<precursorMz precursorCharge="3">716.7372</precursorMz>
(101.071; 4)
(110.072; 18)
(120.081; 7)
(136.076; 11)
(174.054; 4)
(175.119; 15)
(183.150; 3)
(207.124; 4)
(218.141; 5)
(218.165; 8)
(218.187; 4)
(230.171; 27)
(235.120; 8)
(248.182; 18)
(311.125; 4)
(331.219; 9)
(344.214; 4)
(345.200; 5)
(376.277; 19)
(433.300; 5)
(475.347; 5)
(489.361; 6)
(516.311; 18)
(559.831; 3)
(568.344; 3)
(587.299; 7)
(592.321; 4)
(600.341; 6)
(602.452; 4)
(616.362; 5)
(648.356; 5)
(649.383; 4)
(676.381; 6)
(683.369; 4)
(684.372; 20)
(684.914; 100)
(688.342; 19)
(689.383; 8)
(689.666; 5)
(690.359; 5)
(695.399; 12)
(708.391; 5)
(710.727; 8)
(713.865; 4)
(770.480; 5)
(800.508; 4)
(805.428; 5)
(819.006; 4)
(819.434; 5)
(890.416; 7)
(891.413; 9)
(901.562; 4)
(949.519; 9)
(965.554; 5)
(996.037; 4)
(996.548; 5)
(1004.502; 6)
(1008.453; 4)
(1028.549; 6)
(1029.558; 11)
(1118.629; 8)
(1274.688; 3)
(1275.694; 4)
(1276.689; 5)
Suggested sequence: (+229.16)-TPGYVTTPHTM(+15.99)DLLK(+229.16)
Conf.: probable
Formula: C91[13C]8H160N20[15N]2O28S; Precursor mass error: +9.1 ppm; Intensity explained: 26%; Bonds covered: 6 of 14; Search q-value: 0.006; Measured neutral mass: 2147.190 Da; Stretches of unproven order: P2-Y4, V5-T7, P8-H9, T10-L13
Matched peaks:
(101.071; 4) [none]
(110.072; 18) [imm H]
(120.081; 7) [none]
(136.076; 11) [imm Y]
(174.054; 4) [none]
(175.119; 15) [none]
(183.150; 3) [none]
(207.124; 4) [none]
(218.141; 5) [none]
(218.165; 8) [none]
(218.187; 4) [none]
(230.171; 27) [cleaved tag]
(235.120; 8) [none]
(248.182; 18) [none]
(311.125; 4) [none]
(331.219; 9) [b_1]
(344.214; 4) [none]
(345.200; 5) [none]
(376.277; 19) [y_1]
(433.300; 5) [none]
(475.347; 5) [none]
(489.361; 6) [y_2]
(516.311; 18) [none]
(559.831; 3) [none]
(568.344; 3) [none]
(587.299; 7) [none]
(592.321; 4) [b_9^2]
(600.341; 6) [y_8^2]
(602.452; 4) [none]
(616.362; 5) [none]
(648.356; 5) [b_4]
(649.383; 4) [none]
(676.381; 6) [none]
(683.369; 4) [none]
(684.372; 20) [none]
(684.914; 100) [none]
(688.342; 19) [none]
(689.383; 8) [none]
(689.666; 5) [none]
(690.359; 5) [none]
(695.399; 12) [precursor-64^3]
(708.391; 5) [none]
(710.727; 8) [precursor-18^3]
(713.865; 4) [none]
(770.480; 5) [none]
(800.508; 4) [y_5-64]
(805.428; 5) [none]
(819.006; 4) [none]
(819.434; 5) [none]
(890.416; 7) [none]
(891.413; 9) [none]
(901.562; 4) [y_6-64]
(949.519; 9) [b_7]
(965.554; 5) [y_6]
(996.037; 4) [none]
(996.548; 5) [none]
(1004.502; 6) [none]
(1008.453; 4) [none]
(1028.549; 6) [none]
(1029.558; 11) [none]
(1118.629; 8) [none]
(1274.688; 3) [none]
(1275.694; 4) [none]
(1276.689; 5) [none]

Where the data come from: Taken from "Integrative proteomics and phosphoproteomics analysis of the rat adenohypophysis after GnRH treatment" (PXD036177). The analysed material came from Rattus norvegicus. Digested with trypsin. Fragment spectra were generated by HCD and measured on Q Exactive HF.